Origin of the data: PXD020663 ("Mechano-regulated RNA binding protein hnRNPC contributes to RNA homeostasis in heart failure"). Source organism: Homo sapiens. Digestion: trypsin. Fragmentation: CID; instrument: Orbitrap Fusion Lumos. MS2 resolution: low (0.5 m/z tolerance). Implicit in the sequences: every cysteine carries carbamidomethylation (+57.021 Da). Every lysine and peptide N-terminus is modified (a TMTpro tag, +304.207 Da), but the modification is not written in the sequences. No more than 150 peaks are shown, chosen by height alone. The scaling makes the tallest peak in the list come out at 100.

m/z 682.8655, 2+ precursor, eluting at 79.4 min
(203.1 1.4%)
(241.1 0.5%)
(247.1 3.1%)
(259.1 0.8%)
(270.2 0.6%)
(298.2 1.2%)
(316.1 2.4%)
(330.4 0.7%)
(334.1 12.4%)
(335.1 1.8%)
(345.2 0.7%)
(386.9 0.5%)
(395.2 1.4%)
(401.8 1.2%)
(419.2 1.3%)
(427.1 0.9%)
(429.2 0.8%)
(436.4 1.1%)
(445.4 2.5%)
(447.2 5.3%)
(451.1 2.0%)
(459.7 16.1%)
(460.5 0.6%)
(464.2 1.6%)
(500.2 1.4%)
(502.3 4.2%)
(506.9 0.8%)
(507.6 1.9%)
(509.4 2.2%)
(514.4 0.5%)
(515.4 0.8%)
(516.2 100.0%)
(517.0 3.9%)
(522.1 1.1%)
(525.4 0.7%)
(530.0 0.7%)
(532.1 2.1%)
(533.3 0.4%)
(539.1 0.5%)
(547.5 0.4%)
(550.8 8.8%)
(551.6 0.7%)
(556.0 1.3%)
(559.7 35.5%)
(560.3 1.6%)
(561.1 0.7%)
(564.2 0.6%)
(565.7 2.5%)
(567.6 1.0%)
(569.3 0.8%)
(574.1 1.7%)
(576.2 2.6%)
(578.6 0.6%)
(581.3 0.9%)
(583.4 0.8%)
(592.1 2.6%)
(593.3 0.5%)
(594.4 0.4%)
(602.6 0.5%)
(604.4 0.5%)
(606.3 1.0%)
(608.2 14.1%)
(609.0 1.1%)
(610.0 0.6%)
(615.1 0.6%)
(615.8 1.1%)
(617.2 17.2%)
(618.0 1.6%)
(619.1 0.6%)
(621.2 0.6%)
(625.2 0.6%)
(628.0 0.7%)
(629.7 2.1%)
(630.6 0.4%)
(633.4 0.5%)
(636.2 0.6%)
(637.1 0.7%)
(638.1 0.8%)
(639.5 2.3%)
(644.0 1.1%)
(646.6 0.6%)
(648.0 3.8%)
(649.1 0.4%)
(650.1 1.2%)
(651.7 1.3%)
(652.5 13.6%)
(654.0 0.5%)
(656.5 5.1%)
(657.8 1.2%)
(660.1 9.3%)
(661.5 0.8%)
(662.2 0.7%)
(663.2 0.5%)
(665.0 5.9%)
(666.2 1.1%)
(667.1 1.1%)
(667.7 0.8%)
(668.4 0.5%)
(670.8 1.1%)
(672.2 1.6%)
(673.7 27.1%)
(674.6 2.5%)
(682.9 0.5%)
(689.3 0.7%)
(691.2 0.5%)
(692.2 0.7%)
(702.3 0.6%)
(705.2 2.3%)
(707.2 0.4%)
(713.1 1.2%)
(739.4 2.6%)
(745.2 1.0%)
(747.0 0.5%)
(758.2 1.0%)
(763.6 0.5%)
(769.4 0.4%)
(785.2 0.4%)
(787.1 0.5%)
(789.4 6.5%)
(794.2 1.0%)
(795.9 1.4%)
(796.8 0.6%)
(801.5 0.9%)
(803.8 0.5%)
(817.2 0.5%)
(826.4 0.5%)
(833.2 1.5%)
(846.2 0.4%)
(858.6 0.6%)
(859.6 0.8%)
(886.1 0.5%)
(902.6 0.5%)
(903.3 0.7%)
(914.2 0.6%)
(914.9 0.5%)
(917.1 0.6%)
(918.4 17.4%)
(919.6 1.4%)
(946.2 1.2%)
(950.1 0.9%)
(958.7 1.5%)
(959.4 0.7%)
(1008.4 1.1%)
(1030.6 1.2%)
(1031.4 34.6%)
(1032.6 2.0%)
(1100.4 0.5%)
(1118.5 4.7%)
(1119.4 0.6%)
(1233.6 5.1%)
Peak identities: 247.1 -> y2 | 334.1 -> y3 | 447.2 -> y4 | 576.2 -> y5 | 705.2 -> y6 | 532.1 -> b2 | 789.4 -> b4 | 918.4 -> b5 | 1031.4 -> b6 | 1118.5 -> b7 | 1233.6 -> b8 | 316.1 -> y3-H2O | 673.7 -> parent-H2O++ | 533.3 -> b2 isotope | 1119.4 -> b7 isotope
Possible peptides:
* NLQEEISDL [very high]
PTMs: only the fixed ones | Calculated mass: 1363.7156 Da | Backbone bonds with an ion: 7 of 8 | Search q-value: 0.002 | Neutral mass: 1363.716 Da